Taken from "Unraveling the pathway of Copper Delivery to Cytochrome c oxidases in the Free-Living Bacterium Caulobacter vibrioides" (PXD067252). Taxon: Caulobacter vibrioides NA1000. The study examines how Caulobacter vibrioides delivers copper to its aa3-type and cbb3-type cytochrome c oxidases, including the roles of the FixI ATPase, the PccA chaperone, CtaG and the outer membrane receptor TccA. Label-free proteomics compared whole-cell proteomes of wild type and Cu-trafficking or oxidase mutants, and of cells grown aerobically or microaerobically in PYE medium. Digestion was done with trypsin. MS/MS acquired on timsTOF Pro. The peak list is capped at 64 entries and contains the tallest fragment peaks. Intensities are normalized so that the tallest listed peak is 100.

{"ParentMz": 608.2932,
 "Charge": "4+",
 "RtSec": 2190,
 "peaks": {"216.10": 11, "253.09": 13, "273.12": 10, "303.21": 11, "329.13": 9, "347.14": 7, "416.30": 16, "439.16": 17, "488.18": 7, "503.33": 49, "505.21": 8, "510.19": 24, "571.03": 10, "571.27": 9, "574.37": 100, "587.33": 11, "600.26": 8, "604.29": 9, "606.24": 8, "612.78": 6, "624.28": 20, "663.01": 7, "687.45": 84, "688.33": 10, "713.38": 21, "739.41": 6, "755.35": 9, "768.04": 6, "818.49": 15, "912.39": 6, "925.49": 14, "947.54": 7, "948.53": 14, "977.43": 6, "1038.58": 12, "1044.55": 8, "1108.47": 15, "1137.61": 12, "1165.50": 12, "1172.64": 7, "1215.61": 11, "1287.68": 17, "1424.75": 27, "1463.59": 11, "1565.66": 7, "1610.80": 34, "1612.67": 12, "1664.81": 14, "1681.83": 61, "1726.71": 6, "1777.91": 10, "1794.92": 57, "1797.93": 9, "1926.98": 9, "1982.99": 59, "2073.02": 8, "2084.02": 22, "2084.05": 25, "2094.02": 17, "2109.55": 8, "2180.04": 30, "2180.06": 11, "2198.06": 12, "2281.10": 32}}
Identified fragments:
y2	303.21
y3	416.30
y4	503.33
y5	574.37
y6	687.45
y7	818.49
y8	947.54
y10	1172.64
y11	1287.68
y12	1424.75
y14	1610.80
y15	1681.83
y16	1794.92
y18	1982.99
y19	2084.02
y20	2198.06
b3	347.14
b5	505.21
b15	1612.67
y15-NH3	1664.81
y16-NH3	1777.91
y20-H2O	2180.06
y21-H2O	2281.10
b3-H2O	329.13
b5-NH3	488.18
b16-NH3	1726.71
internal HD	253.09
internal NTG	273.12
internal GEHD	439.16
Possible sequences: {"MTNTGMLAGEHDPQEMIASLKR": 0.99}
Modified residues: none
Monoisotopic mass: 2429.1501 Da
Precursor error: -2.6 ppm
Intensity explained: 64%
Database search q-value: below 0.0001
Taxon: Caulobacter vibrioides
Measured neutral mass: 2429.144 Da
Order taken from the database: M1-T2, G9-E10, P13-Q14, K21-R22